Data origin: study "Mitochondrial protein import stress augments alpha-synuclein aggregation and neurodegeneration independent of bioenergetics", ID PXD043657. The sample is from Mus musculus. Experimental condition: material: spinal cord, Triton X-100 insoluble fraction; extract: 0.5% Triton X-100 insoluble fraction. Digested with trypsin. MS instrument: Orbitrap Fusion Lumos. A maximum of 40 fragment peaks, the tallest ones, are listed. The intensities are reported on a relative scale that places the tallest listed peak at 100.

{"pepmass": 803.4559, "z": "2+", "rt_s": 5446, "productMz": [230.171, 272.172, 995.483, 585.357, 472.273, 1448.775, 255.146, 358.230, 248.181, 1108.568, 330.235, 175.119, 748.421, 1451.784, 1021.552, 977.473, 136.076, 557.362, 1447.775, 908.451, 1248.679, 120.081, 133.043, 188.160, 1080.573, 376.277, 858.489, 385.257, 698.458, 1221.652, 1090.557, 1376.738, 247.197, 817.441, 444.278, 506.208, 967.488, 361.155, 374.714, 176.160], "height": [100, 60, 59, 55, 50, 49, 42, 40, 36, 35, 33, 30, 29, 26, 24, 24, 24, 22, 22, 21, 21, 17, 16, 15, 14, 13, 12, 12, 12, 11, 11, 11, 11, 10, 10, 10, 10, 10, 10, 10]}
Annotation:
* 175.119 = y1 +R
* 272.172 = y2 +P
* 385.257 = y3 +I
* 698.458 = y6 +SLI
* 858.489 = y7 +C(cam)
* 1021.552 = y8 +Y
* 1248.679 = y10 +NI
* 358.230 = b1 +(tmt)-Q
* 472.273 = b2 +N
* 585.357 = b3 +I
* 748.421 = b4 +Y
* 908.451 = b5 +C(cam)
* 995.483 = b6 +S
* 1108.568 = b7 +L
* 1221.652 = b8 +I
* 255.146 = y2-NH3
* 977.473 = b6-H2O
* 1090.557 = b7-H2O
* 330.235 = a1
* 444.278 = a2
* 557.362 = a3
* 967.488 = a6
* 1080.573 = a7
* 361.155 = internal-C(cam)SL
* 133.043 = C(cam) immonium
* 136.076 = Y immonium
* 230.171 = whole tag
Peptide candidates: {"(tmt)-QNIYC(cam)SLIIPR": 0.99}
Modifications: a TMT 6/10/11-plex tag on the N-terminus and carbamidomethylation on C5
Chemical formula: C69[13C]4H121N18[15N]O19S
Calculated monoisotopic mass: 1604.8911 Da
Precursor error: +3.8 ppm
Matched intensity: 77%
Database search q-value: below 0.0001
From protein: Coiled-coil domain-containing protein 127 (Ccdc127, Q3TC33)
Observed mass: 1604.897 Da